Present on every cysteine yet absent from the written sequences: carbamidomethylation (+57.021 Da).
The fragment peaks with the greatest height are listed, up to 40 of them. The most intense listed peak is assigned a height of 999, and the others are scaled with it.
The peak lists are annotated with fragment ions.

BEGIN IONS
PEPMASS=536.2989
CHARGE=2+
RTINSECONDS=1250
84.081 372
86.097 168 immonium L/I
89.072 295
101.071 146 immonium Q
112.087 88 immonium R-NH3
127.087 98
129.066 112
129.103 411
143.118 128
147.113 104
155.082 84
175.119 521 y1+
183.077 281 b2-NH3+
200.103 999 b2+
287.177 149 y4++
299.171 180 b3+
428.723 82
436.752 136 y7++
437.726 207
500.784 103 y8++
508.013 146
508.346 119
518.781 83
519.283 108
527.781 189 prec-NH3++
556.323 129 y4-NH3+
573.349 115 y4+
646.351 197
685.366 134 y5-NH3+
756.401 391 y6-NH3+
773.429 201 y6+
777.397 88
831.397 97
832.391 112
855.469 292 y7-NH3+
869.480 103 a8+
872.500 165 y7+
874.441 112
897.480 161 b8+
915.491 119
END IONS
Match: AQVAELRER
Confidence: confident, 99%
Modifications: none | Precursor mass error: -0.0 ppm | Share of listed intensity explained: 60% | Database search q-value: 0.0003 | Order taken from the database: A4-E5, L6-E8

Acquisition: Taxonomy: Burkholderia sp. H5.7(2011). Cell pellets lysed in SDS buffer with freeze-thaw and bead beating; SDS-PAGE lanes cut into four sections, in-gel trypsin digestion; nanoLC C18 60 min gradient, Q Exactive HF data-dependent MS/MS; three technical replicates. Peptides were generated by digestion with trypsin.